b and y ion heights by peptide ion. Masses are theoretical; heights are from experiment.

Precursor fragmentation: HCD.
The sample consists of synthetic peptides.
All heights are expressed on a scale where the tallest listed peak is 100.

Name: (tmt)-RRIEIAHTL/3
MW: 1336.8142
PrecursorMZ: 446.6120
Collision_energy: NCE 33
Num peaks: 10
132.102 10 y1
233.150 35 y2
271.690 4 b2^2
386.271 2 b1
392.753 21 b4^2
449.295 14 b5^2
484.814 92 b6^2
553.343 100 b7^2
603.867 3 b8^2
968.620 4 b6

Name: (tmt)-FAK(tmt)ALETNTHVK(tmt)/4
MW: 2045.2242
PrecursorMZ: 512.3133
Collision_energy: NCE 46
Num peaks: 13
306.705 8 y3^2
376.276 100 y1
377.239 4 b1
403.270 19 b3^2
438.789 27 b4^2
448.276 6 b2
475.344 74 y2
495.331 22 b5^2
559.852 43 b6^2
610.376 17 b7^2
612.403 15 y3
667.398 23 b8^2
717.922 4 b9^2

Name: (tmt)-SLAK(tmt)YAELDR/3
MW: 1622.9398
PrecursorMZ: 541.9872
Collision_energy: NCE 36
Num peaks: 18
175.119 100 y1
290.146 2 y2
317.202 9 b1
403.230 17 y3
429.794 21 b4^2
430.286 14 b2
501.323 7 b3
511.326 18 b5^2
532.273 1 y4
546.845 22 b6^2
562.319 3 y7^2
603.310 5 y5
611.366 60 b7^2
654.380 12 y9^2
667.908 14 b8^2
725.421 94 b9^2
766.373 6 y6
1194.668 1 y8

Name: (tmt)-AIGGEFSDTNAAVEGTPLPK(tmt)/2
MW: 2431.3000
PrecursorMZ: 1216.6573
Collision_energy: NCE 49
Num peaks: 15
301.207 100 b1
376.276 32 y1
414.291 32 b2
471.313 22 b3
473.328 79 y2
528.334 22 b4
586.413 3 y3
657.377 56 b5
683.465 3 y4
804.445 16 b6
891.477 7 b7
1006.504 17 b8
1107.552 2 b9
1221.595 5 b10
1292.632 2 b11

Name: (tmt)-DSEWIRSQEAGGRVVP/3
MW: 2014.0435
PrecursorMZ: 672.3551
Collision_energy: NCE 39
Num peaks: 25
116.071 63 y1
215.139 13 y2
345.197 56 b1
432.229 12 b2
508.772 19 b6^2
527.330 3 y5
552.288 7 b7^2
561.272 100 b3
578.315 9 y11^2
584.352 16 y6
616.317 14 b8^2
634.857 6 y12^2
655.389 42 y7
680.838 42 b9^2
716.357 22 b10^2
727.897 20 y13^2
744.868 20 b11^2
747.351 72 b4
773.378 40 b12^2
784.431 19 y8
792.418 4 y14^2
835.934 53 y15^2
860.435 20 b5
912.490 11 y9
999.522 49 y10

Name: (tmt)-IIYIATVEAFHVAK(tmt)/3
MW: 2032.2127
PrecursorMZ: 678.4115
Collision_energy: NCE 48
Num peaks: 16
342.224 4 y4^2
343.254 55 b1
376.276 41 y1
447.313 93 y2
456.338 66 b2
546.381 52 y3
619.402 100 b3
683.440 12 y4
732.486 54 b4
803.523 39 b5
830.509 2 y5
901.546 1 y6
904.570 19 b6
1003.639 2 b7
1132.682 7 b8
1203.719 2 b9

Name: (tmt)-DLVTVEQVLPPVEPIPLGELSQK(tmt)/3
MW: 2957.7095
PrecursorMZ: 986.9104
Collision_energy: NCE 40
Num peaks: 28
345.197 20 b1
376.276 26 y1
458.281 32 b2
504.334 16 y2
550.829 9 y8^2
557.350 59 b3
591.366 34 y3
658.397 70 b4
704.450 21 y4
720.419 2 y11^2
757.466 64 b5
818.480 2 y13^2
833.493 7 y5
867.006 25 y14^2
886.508 69 b6
890.514 30 y6
1003.599 7 y7
1014.567 90 b7
1100.651 100 y8
1101.633 38 y18^2
1113.635 41 b8
1213.735 5 y9
1226.719 16 b9
1310.788 34 y10
1439.831 6 y11
1538.899 2 y12
1635.952 5 y13
1733.005 11 y14

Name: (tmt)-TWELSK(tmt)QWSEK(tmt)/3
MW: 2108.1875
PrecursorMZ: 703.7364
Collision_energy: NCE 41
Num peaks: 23
331.218 82 b1
376.276 77 y1
505.318 36 y2
517.297 34 b2
592.350 78 y3
602.361 23 b6^2
632.377 8 y6^2
646.340 100 b3
666.390 22 b7^2
675.893 15 y7^2
732.435 21 y8^2
759.424 57 b4
778.430 67 y4
796.956 11 y9^2
802.945 7 b9^2
846.456 31 b5
867.467 9 b10^2
889.996 13 y10^2
906.488 36 y5
1263.746 5 y6
1331.772 3 b7
1350.778 6 y7
1592.905 4 y9

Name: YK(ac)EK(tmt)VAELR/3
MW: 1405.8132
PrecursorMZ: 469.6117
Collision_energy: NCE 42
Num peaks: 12
175.119 75 y1
288.203 100 y2
334.176 16 b2
410.742 5 b4^2
417.246 11 y3
463.219 3 b3
472.808 25 y6^2
488.283 31 y4
537.329 68 y7^2
587.351 25 y5
622.382 33 y8^2
919.545 9 b5

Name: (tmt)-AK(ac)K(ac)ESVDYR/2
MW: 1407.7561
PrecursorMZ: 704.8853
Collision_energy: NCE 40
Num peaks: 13
175.119 18 y1
301.207 9 b1
338.182 100 y2
385.734 1 b4^2
453.209 1 y3
471.313 10 b2
639.310 3 y5
641.418 7 b3
770.461 6 b4
857.493 4 b5
956.561 1 b6
1071.588 7 b7
1108.563 1 y8